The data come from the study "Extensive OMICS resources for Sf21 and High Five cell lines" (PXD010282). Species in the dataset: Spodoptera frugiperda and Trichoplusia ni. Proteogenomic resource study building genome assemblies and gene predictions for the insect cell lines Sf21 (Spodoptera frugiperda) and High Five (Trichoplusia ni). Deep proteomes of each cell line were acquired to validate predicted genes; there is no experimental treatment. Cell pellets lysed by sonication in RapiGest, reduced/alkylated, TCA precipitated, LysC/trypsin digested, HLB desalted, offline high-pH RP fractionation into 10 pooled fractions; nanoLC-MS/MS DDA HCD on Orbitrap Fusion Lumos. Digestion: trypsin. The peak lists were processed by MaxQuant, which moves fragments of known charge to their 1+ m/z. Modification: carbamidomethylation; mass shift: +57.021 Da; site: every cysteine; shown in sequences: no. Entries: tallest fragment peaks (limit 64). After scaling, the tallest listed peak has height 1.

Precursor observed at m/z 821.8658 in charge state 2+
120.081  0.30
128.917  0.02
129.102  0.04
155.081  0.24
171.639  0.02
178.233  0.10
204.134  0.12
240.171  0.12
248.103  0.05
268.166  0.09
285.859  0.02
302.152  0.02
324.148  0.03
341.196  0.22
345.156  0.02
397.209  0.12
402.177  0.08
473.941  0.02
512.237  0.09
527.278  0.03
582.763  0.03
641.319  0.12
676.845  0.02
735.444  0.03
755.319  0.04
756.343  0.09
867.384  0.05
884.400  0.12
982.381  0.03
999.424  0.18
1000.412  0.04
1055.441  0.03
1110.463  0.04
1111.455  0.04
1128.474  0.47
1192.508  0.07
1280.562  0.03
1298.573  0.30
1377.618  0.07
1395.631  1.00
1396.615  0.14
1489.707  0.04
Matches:
#1 [+43.0058]-GFPGIEDQDNWHGK	moderate
Measured neutral mass: 1641.717 Da
Marked peaks:
120.081  0.30 immonium F
128.917  0.02 n/a
129.102  0.04 y1-H2O+
155.081  0.24 int. PG
171.639  0.02 n/a
178.233  0.10 n/a
204.134  0.12 y2+
240.171  0.12 n/a
248.103  0.05 b2+
268.166  0.09 int. PGI
285.859  0.02 n/a
302.152  0.02 int. FPG
324.148  0.03 int. WH
341.196  0.22 y3+
345.156  0.02 b3+
397.209  0.12 int. PGIE
402.177  0.08 b4+
473.941  0.02 n/a
512.237  0.09 int. PGIED
527.278  0.03 y4+
582.763  0.03 n/a
641.319  0.12 y5+
676.845  0.02 n/a
735.444  0.03 n/a
755.319  0.04 n/a
756.343  0.09 y6+
867.384  0.05 y7-NH3+
884.400  0.12 y7+
982.381  0.03 n/a
999.424  0.18 y8+
1000.412  0.04 n/a
1055.441  0.03 n/a
1110.463  0.04 y9-H2O+
1111.455  0.04 y9-NH3+
1128.474  0.47 y9+
1192.508  0.07 n/a
1280.562  0.03 y11-H2O+
1298.573  0.30 y11+
1377.618  0.07 y12-H2O+
1395.631  1.00 y12+
1396.615  0.14 n/a
1489.707  0.04 n/a